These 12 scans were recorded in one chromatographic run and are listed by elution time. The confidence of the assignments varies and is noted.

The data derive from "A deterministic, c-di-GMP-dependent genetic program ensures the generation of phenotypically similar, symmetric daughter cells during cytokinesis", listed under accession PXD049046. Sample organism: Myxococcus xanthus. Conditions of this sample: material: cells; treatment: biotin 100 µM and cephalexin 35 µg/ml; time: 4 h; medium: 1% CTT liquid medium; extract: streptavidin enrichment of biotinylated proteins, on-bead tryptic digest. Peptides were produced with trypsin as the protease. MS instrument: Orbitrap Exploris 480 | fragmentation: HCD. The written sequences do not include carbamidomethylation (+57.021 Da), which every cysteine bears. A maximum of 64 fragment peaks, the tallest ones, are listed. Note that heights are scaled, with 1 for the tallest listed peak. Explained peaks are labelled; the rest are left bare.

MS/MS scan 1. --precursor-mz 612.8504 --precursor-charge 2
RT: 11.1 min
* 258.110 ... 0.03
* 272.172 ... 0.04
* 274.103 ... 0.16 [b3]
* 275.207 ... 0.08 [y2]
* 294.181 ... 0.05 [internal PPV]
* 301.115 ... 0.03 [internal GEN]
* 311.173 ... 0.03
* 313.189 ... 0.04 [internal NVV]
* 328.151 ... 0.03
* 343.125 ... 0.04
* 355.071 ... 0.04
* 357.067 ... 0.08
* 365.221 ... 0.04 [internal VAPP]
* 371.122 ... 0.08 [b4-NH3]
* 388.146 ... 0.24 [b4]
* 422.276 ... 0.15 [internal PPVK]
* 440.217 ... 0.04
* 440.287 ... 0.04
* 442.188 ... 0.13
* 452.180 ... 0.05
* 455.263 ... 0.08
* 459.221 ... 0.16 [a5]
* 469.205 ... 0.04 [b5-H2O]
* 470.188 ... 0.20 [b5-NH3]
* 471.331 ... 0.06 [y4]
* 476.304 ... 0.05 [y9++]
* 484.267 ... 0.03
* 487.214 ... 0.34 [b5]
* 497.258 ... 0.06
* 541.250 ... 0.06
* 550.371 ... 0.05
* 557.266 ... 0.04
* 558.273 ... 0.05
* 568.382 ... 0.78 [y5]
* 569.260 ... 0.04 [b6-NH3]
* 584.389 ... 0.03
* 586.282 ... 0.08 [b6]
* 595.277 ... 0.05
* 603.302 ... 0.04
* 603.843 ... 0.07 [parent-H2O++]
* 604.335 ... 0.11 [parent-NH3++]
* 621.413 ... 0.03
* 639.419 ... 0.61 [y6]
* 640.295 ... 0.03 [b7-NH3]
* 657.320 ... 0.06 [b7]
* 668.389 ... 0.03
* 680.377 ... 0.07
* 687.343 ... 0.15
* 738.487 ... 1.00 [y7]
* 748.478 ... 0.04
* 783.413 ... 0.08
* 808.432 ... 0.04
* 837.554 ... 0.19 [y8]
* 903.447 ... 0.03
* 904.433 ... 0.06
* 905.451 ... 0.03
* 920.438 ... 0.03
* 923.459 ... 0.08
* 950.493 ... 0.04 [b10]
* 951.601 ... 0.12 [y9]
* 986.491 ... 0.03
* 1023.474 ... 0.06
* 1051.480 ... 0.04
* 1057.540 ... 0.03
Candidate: SGENVVAPPVKK (0.99)

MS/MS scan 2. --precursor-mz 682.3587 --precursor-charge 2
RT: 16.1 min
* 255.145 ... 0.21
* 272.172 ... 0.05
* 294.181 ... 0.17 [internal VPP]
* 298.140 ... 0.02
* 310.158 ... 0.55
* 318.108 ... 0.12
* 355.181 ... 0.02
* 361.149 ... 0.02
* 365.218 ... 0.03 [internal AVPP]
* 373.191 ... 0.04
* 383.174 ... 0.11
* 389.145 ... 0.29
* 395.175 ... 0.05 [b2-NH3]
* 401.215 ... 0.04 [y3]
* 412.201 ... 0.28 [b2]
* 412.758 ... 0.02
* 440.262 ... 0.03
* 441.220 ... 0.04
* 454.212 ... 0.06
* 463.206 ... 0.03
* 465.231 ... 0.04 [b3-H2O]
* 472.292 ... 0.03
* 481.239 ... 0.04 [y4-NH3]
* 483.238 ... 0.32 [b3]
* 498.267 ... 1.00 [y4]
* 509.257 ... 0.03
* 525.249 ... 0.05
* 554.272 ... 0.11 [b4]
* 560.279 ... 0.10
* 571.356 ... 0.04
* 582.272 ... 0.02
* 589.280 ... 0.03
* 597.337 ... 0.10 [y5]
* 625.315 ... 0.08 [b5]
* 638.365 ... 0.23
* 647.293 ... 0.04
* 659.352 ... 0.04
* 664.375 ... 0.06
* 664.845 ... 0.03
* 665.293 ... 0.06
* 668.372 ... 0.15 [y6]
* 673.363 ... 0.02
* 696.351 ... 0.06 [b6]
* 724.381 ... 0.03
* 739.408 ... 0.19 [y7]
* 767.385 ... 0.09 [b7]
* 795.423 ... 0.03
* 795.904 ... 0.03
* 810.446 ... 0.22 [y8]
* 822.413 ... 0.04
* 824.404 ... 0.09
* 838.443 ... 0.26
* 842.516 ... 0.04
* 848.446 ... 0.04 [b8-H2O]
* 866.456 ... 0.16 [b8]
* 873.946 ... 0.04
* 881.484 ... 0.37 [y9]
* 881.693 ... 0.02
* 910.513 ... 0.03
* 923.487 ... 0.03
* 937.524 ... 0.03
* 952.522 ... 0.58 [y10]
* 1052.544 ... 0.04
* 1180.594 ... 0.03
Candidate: GK(bio)AAAAAVPPER (0.85)

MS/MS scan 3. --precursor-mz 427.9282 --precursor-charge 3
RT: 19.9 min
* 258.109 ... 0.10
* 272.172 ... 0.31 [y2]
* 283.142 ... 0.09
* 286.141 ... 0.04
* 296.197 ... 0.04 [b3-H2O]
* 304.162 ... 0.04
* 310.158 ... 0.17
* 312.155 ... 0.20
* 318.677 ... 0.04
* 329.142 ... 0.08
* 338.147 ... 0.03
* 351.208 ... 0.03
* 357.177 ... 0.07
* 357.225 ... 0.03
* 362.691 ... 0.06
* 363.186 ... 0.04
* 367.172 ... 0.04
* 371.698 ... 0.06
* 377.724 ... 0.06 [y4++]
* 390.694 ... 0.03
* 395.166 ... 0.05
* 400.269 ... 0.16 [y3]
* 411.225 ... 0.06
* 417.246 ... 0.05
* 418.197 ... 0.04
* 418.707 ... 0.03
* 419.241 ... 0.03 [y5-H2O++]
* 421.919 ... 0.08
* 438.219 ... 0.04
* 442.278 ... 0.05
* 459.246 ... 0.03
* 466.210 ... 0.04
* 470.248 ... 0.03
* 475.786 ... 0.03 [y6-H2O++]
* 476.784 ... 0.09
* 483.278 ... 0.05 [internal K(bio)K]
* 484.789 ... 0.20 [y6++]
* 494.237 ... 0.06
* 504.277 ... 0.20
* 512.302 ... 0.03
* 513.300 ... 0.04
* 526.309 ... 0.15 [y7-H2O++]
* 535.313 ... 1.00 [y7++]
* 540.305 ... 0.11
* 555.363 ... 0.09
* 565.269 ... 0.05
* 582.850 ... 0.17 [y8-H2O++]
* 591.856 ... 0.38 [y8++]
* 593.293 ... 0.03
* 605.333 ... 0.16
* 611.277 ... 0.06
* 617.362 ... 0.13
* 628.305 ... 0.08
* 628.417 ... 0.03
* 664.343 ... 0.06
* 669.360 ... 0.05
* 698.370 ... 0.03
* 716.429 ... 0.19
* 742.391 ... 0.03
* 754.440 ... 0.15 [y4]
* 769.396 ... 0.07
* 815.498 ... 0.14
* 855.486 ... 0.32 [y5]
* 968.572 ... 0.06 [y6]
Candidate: VLTLTK(bio)KPR (0.90)

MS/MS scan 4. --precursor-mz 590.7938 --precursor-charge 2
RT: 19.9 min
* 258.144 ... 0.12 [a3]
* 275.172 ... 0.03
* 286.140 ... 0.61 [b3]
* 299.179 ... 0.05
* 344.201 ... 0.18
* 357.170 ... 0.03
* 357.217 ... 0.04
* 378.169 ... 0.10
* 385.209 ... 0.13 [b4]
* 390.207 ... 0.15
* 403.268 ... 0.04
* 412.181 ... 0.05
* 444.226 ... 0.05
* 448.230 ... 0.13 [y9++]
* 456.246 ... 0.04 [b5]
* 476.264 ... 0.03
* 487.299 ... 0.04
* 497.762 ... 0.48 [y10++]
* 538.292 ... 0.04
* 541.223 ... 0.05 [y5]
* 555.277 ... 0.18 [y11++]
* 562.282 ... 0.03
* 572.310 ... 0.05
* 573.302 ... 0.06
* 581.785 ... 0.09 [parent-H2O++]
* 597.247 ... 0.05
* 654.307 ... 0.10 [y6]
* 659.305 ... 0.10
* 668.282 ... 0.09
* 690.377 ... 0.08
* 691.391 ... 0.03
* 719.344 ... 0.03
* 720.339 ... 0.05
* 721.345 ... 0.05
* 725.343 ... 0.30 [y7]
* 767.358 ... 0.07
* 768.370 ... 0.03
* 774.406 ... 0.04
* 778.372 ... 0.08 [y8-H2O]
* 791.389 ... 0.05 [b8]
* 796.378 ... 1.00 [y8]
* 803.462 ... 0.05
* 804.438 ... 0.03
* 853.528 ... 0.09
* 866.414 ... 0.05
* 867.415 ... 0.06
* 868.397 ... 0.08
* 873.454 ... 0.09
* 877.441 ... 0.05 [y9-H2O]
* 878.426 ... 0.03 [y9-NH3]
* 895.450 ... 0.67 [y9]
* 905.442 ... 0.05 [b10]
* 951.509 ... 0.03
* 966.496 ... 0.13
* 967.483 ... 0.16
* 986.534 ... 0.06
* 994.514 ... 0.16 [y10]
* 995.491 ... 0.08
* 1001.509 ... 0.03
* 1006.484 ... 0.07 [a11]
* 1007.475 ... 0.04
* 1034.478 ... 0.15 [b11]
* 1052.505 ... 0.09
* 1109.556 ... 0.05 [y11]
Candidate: ADVVAALEGGEK plus a sodium ion in place of a proton (+21.982 Da), site not determined (0.90)

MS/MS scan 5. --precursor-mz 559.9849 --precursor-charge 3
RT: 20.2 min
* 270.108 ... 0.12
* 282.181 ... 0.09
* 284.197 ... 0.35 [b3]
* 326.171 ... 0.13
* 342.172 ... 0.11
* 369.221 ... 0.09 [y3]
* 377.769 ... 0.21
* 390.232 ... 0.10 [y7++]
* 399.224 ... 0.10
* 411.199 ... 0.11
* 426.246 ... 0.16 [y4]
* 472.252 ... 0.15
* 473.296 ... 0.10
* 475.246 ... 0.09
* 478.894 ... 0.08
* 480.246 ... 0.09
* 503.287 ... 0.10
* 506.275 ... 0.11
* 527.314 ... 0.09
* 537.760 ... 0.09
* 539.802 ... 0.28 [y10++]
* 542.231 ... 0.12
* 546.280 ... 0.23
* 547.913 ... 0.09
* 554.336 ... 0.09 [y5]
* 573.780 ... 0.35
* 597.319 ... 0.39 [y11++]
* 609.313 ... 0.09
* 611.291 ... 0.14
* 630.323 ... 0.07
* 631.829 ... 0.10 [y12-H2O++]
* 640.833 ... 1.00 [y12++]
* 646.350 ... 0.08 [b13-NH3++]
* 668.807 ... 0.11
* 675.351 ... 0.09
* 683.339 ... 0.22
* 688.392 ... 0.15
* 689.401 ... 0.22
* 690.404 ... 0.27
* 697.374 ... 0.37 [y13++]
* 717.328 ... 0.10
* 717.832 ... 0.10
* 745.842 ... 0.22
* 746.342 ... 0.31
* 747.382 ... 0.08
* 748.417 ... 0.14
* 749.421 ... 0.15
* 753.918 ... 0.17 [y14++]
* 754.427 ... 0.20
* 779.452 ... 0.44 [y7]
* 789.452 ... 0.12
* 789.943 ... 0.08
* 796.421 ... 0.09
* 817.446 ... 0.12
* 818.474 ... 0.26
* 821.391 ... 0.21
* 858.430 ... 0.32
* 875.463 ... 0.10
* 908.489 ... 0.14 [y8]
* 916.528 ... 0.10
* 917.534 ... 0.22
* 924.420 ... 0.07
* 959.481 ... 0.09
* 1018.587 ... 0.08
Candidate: VALLSN(deam)GIEPQKGPPR via the M+1 peak (0.80)

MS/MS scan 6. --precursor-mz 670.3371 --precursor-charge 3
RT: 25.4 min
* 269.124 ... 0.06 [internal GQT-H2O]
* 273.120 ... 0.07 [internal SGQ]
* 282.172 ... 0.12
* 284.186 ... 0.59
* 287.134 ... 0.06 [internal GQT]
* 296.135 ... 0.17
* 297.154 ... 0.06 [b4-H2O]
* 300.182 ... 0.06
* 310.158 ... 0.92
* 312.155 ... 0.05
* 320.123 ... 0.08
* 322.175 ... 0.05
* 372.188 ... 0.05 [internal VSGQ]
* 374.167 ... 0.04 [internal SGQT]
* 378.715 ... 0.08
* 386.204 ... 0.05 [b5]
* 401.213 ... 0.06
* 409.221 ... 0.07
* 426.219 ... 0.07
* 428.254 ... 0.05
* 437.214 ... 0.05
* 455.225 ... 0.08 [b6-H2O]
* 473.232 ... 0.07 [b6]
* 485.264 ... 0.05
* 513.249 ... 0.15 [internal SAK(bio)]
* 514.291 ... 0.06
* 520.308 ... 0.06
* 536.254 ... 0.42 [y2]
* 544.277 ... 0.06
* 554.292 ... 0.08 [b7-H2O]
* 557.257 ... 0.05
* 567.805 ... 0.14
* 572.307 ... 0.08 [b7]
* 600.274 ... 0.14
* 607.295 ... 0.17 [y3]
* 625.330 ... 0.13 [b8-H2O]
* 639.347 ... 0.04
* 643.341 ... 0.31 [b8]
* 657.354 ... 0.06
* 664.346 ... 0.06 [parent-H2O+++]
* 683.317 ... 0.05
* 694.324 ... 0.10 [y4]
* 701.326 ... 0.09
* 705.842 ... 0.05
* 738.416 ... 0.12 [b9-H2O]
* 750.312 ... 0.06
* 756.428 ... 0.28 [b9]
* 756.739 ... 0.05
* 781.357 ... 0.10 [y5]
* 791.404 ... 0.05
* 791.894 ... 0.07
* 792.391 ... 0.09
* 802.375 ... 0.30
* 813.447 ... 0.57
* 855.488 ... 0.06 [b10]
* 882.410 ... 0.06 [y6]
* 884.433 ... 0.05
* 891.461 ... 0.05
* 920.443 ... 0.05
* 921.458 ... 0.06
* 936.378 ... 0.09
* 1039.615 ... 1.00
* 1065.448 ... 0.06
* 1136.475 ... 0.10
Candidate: VGASASVAIVSGQTSSAK(bio)Y (0.90)

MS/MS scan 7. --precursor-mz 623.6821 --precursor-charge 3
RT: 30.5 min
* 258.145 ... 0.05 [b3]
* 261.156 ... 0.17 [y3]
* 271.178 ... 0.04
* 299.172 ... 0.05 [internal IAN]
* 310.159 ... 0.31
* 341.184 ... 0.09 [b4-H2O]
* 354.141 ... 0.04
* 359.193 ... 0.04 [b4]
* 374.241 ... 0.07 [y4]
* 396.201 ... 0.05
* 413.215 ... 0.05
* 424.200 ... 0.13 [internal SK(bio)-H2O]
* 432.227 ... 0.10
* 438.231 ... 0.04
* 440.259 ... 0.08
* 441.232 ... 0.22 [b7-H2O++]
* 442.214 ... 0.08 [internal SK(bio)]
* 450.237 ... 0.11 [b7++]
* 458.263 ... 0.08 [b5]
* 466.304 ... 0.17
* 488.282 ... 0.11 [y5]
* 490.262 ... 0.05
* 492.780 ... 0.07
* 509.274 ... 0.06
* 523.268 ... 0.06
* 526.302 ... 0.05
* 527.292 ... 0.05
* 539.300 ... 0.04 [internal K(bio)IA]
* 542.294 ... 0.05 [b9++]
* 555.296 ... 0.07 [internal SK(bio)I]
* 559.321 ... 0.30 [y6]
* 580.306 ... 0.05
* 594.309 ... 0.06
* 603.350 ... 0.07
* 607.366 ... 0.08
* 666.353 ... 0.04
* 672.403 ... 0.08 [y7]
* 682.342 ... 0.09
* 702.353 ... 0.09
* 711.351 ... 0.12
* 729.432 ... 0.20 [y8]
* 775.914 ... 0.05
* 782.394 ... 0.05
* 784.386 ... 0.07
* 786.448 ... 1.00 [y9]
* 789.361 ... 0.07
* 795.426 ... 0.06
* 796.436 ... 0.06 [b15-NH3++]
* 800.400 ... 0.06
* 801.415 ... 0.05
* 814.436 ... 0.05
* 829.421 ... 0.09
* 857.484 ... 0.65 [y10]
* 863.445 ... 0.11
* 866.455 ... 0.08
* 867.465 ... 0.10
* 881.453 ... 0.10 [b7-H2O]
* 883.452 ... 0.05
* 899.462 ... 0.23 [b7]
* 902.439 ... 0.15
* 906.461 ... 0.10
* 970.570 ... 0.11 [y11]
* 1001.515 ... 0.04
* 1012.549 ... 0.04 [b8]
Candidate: VASTVSK(bio)IAGGIANIGGK (0.90)

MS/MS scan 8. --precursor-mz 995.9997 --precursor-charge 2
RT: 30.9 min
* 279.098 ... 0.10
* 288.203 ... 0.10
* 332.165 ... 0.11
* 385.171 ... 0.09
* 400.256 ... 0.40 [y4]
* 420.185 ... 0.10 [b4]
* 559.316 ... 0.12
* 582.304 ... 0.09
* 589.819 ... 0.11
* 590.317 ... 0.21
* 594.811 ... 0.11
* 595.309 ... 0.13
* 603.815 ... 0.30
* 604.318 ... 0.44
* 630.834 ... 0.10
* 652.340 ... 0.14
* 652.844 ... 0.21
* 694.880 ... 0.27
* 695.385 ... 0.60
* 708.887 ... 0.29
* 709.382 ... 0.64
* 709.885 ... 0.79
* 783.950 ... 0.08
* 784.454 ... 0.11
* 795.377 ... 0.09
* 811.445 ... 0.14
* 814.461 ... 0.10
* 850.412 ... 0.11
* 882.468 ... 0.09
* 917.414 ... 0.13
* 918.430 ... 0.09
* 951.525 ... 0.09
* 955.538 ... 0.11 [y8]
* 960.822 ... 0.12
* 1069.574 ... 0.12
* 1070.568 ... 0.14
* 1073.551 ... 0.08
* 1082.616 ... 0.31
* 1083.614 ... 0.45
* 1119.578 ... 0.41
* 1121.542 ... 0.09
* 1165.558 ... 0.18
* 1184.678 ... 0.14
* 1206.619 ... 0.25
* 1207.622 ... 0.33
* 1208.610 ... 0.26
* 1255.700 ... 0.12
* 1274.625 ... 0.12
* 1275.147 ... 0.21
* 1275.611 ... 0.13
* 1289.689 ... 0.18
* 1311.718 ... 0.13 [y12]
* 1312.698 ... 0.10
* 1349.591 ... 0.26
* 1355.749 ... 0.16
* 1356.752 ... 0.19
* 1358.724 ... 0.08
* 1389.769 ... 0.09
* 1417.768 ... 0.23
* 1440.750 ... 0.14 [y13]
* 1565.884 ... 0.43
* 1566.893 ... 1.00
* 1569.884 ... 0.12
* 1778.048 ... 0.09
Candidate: YANAMEGDALWQQLPVGK (0.55)

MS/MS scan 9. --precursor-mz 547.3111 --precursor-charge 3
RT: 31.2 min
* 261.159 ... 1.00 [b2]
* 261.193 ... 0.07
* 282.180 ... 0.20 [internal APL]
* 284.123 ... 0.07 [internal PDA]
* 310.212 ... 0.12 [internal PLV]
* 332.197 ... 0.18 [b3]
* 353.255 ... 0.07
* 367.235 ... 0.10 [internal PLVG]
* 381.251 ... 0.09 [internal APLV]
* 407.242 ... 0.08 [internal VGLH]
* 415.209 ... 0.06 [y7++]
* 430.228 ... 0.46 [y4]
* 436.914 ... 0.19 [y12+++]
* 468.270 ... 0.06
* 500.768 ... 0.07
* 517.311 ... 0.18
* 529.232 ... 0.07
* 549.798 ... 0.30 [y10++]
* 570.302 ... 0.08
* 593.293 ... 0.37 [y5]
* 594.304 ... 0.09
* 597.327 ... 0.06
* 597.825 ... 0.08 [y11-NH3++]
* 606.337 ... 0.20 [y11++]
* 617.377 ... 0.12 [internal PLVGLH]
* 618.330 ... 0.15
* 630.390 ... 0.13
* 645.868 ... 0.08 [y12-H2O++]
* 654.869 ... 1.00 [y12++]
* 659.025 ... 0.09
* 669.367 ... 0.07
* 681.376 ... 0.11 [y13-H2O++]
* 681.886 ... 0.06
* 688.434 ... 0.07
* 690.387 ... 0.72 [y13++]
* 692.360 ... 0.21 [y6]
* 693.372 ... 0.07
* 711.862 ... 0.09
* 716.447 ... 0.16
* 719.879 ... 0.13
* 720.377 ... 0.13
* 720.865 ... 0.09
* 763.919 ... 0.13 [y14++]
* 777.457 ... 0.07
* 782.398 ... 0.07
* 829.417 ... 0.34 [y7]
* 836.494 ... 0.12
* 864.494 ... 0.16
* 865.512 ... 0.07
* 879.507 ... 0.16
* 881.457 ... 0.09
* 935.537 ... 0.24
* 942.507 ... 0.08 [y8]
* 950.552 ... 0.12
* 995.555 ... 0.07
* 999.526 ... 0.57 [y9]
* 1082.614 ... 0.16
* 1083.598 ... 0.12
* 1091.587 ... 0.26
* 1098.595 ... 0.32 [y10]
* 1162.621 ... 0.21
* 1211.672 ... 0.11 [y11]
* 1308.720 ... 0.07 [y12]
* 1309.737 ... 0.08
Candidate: IFAPLVGLHVYPDAK (0.99)

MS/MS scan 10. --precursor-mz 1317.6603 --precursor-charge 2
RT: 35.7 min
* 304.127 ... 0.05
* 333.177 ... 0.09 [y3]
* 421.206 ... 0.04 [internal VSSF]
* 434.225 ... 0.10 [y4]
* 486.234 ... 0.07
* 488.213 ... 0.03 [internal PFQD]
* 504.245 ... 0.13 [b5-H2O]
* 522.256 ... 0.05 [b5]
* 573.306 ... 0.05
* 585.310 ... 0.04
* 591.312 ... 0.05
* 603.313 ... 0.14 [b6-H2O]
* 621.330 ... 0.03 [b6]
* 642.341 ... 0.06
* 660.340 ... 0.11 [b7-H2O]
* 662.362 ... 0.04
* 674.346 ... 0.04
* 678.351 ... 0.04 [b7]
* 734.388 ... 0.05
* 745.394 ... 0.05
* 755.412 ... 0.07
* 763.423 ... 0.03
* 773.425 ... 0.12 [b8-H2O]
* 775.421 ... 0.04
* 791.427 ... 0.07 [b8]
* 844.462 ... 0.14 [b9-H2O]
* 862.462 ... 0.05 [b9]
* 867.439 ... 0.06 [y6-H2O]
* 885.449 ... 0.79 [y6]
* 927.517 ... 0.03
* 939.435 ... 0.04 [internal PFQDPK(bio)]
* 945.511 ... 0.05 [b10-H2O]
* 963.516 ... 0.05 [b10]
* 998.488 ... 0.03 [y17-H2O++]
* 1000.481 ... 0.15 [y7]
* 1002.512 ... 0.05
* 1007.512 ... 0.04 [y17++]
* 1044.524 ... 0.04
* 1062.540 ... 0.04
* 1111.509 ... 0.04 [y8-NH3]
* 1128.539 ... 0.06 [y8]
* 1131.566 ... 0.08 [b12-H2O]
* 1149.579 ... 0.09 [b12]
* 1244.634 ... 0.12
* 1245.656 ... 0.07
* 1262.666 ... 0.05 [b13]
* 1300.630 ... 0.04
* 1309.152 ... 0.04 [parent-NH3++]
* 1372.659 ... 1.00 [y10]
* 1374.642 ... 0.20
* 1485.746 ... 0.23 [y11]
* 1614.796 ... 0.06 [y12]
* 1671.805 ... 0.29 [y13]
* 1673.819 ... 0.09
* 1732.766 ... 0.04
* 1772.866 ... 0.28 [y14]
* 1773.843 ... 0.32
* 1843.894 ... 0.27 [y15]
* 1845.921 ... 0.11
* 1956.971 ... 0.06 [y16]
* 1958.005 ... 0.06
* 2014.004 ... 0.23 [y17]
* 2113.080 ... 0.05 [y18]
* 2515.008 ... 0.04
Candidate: TVSSFVGLATGELPFQDPK(bio)TGEK (0.90)

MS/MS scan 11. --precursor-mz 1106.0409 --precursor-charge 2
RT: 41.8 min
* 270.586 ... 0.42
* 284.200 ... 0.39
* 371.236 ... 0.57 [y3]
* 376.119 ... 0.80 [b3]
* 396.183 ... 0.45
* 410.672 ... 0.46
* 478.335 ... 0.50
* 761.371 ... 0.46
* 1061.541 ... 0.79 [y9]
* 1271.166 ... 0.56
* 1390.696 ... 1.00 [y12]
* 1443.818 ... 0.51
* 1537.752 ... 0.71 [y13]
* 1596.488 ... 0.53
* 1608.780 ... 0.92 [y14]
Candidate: MDEIIAFSELGEFIDEPVR via the M+1 peak (0.90)

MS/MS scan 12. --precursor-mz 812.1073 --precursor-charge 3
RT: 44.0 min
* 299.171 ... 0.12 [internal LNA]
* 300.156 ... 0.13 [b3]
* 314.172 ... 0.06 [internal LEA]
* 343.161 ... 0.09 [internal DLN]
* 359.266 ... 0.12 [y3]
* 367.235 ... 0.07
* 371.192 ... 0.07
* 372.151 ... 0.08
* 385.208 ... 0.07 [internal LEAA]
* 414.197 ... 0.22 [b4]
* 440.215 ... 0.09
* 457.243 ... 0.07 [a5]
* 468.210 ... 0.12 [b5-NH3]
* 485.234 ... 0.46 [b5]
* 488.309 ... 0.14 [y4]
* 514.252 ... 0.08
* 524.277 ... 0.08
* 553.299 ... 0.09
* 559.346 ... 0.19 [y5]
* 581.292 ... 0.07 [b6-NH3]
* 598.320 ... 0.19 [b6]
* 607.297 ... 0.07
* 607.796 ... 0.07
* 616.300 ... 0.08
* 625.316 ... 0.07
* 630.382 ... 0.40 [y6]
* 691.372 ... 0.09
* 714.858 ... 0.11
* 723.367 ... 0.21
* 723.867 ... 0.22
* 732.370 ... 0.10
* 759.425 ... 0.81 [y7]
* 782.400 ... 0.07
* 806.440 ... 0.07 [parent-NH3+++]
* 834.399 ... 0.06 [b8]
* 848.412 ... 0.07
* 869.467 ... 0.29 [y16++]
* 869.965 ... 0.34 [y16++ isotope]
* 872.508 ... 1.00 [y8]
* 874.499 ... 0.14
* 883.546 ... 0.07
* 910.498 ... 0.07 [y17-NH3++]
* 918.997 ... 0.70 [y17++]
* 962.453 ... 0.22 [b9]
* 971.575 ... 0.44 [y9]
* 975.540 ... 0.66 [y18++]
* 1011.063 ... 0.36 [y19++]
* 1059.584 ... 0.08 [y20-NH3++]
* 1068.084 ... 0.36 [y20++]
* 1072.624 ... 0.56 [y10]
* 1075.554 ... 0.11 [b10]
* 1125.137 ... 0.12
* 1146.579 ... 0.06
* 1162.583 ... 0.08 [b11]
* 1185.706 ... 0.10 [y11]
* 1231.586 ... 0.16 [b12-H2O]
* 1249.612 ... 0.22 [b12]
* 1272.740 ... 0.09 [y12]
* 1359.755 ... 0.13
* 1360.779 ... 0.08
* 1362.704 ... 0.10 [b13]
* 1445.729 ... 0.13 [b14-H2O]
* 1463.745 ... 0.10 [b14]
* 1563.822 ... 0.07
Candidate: ADLNAIVDQLSSLTVLEAAELVK and a sodium ion in place of a proton (+21.982 Da), position not fixed by the fragments (0.90)